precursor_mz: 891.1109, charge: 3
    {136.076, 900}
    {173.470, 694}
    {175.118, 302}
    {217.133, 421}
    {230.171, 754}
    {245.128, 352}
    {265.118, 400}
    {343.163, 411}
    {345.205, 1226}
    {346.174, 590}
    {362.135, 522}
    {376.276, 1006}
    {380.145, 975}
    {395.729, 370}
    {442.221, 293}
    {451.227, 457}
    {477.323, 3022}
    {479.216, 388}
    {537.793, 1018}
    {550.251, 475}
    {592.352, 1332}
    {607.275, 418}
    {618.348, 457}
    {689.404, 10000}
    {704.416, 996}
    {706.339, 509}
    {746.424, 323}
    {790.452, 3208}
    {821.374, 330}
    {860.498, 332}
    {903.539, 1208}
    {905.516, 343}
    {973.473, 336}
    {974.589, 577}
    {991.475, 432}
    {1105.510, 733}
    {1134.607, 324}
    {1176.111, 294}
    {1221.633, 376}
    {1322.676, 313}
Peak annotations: y1 = 376.276; y2 = 477.323; y3 = 592.352; y4 = 689.404; y4++ = 345.205; y5 = 790.452; y5++ = 395.729; y6 = 903.539; y7 = 974.589; y8 = 1134.607; y9 = 1221.633; y10 = 1322.676; b2 = 265.118; b3 = 380.145; b4 = 479.216; b5 = 550.251; b6 = 607.275; b7 = 706.339; b8 = 821.374; b10 = 991.475; b11 = 1105.510; b3-H2O = 362.135; b10-H2O = 973.473; internal-PF-CO = 217.133; internal-PF = 245.128; internal-DVAG = 343.163; internal-PFT = 346.174; Imm-Y = 136.076; cleaved tag = 230.171
Peptide: YTDVAGVDAVNPFTSC(cam)ALTPDTK(tmt), firm
Modifications: carbamidomethylation on C16 and a TMT 6/10/11-plex tag on K23 | Chemical formula: C114[13C]4H184N27[15N]O40S | Calculated mass: 2670.3050 Da | Matched intensity: 85% | Cleavages seen: 19 of 22 | Precursor neutral mass: 2670.311 Da

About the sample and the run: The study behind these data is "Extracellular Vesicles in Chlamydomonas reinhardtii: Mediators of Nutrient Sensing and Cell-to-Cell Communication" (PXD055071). Sampled organism(s): Chlamydomonas reinhardtii. Recorded for this sample: material: extracellular vesicles from culture medium. Proteins were proteolysed with trypsin. The mass spectrometer used was Orbitrap Fusion, with HCD as the fragmentation method.